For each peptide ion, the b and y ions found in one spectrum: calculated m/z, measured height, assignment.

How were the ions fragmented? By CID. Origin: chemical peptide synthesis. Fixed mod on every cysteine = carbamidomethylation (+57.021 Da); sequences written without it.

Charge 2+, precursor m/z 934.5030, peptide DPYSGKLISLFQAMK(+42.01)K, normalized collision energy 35
876.990:100 = y15 2+
994.539:16 = y8
828.463:9 = y14 2+
874.467:8 = b8
1107.623:8 = y9
1220.707:8 = y10
1221.651:8 = b11
794.423:7 = y6
761.383:5 = b7
907.507:5 = y7
648.299:4 = b6
746.931:3 = y13 2+
317.218:2 = y2
519.296:2 = y4
647.354:2 = y5
675.359:2 = b12 2+
703.415:2 = y12 2+
861.450:2 = b15 2+
961.499:2 = b9
1074.583:2 = b10
1349.710:2 = b12
1405.824:2 = y12
1492.856:2 = y13
1551.788:2 = b14
376.150:1 = b3
448.259:1 = y3
463.182:1 = b4
520.204:1 = b5
1420.747:1 = b13

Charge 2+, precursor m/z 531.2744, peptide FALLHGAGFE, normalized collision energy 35
843.436:100 = y8
914.488:91 = b9
710.398:46 = b7
730.352:45 = y7
422.222:39 = y8 2+
617.268:37 = y6
219.113:33 = b2
767.420:27 = b8
457.740:16 = y9 2+
332.197:15 = b3
480.209:15 = y5
582.340:15 = b5
295.129:13 = y2
352.150:12 = y3
445.281:9 = b4
423.187:3 = y4
639.361:3 = b6
384.214:2 = b8 2+

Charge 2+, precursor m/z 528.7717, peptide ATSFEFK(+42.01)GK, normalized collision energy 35
650.351:100 = y5
884.451:88 = y7
521.308:52 = y4
442.729:44 = y7 2+
797.419:36 = y6
493.253:22 = y8 2+
173.092:15 = b2
407.193:15 = b4
910.430:13 = b8
374.240:12 = y3
853.409:12 = b7
204.134:11 = y2
683.304:5 = b6
399.213:4 = y6 2+
455.719:4 = b8 2+
260.124:3 = b3
536.235:3 = b5
261.158:2 = y4 2+
427.208:2 = b7 2+

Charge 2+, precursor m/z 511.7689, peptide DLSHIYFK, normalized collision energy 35
397.713:100 = y6 2+
794.420:93 = y6
454.255:81 = y7 2+
457.245:36 = y3
707.388:36 = y5
876.425:36 = b7
570.329:30 = y4
566.293:29 = b5
729.357:26 = b6
294.181:19 = y2
354.197:16 = y5 2+
453.209:13 = b4
229.118:12 = b2
316.150:5 = b3
147.113:2 = y1
907.504:2 = y7

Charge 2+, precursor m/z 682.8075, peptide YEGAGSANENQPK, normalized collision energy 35
944.443:100 = y9
1072.502:71 = y11
536.755:66 = y11 2+
800.390:46 = y7
729.353:42 = y6
887.422:34 = y8
1121.449:24 = b11
244.166:23 = y2
293.113:22 = b2
350.135:21 = b3
486.267:20 = y4
421.172:17 = b4
615.310:16 = y5
1015.480:14 = y10
601.276:11 = y12 2+
636.262:8 = b7
472.725:6 = y9 2+
879.348:6 = b9
372.224:5 = y3
565.225:5 = b6
993.391:5 = b10
750.305:4 = b8
478.193:3 = b5
508.244:2 = y10 2+
444.215:1 = y8 2+
1201.544:1 = y12

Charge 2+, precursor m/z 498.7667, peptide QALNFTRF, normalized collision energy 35
423.235:100 = y3
570.303:77 = y4
416.227:70 = b7 2+
684.346:56 = y5
399.219:52 = y6 2+
166.086:48 = y1
797.430:42 = y6
322.187:39 = y2
313.187:26 = b3
831.447:19 = b7
200.103:14 = b2
427.230:11 = b4
574.298:7 = b5
342.677:6 = y5 2+
434.737:6 = y7 2+
868.468:3 = y7
285.655:1 = y4 2+
675.346:1 = b6

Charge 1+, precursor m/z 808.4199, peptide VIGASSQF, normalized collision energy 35
596.267:100 = y6
643.341:96 = b7
428.250:17 = b5
468.209:17 = y4
515.282:15 = b6
539.246:13 = y5
294.145:10 = y2
381.177:10 = y3
341.218:7 = b4
709.352:6 = y7
270.181:2 = b3

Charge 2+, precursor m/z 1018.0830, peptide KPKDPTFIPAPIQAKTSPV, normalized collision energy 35
911.017:100 = b17 2+
927.530:47 = b8
1108.636:45 = y11
1566.889:42 = y15
905.509:38 = y17 2+
867.501:21 = b16 2+
954.035:19 = y18 2+
469.277:18 = b4
816.977:17 = b15 2+
1095.620:15 = b10
814.446:11 = b7
940.546:11 = y9
959.543:9 = b18 2+
1221.720:9 = y12
752.930:8 = b14 2+
1305.757:7 = b12
1433.815:7 = b13
1681.916:6 = y16
717.411:4 = b13 2+
1504.852:4 = b14
531.314:3 = y5
602.351:3 = y6
730.409:3 = y7
783.948:3 = y15 2+
841.462:3 = y16 2+
354.250:1 = b3
1368.789:1 = y13
1632.947:1 = b15

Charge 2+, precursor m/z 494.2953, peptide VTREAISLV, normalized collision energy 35
435.756:100 = b8 2+
670.388:64 = b6
757.420:46 = b7
870.504:30 = b8
201.123:19 = b2
318.202:17 = y3
379.214:17 = b7 2+
231.170:11 = y2
557.304:11 = b5
357.224:6 = b3
431.286:6 = y4
787.467:3 = y7
631.366:2 = y6
444.761:1 = y8 2+
486.267:1 = b4

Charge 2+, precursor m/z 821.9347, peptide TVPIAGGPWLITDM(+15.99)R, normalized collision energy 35
721.877:100 = y13 2+
1161.572:6 = y10
1047.529:3 = y8
1104.551:3 = y9
1232.609:3 = y11
1105.641:2 = b11
1442.746:1 = y13

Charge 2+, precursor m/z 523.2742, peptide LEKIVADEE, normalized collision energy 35
583.381:100 = b5
463.167:71 = y4
803.415:50 = y7
898.488:42 = b8
769.445:41 = b7
654.419:34 = b6
484.313:29 = b4
675.320:23 = y6
392.130:21 = y3
562.235:21 = y5
243.134:17 = b2
466.732:17 = y8 2+
277.103:13 = y2
449.748:13 = b8 2+
371.229:10 = b3
385.226:5 = b7 2+
932.457:5 = y8
148.060:1 = y1
402.211:1 = y7 2+

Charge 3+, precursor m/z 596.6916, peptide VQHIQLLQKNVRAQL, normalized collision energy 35
780.970:100 = y13 2+
712.441:23 = y12 2+
655.899:9 = y11 2+
700.410:8 = y6
828.505:6 = y7
365.193:4 = b3
228.134:3 = b2
478.277:3 = b4
487.299:3 = y4
535.327:3 = y9 2+
586.367:3 = y5
651.388:3 = b11 2+
719.420:3 = b6
960.562:3 = b8
414.756:2 = y7 2+
729.439:2 = b12 2+
832.504:2 = b7
956.564:2 = y8
601.854:1 = b10 2+
764.957:1 = b13 2+
845.000:1 = y14 2+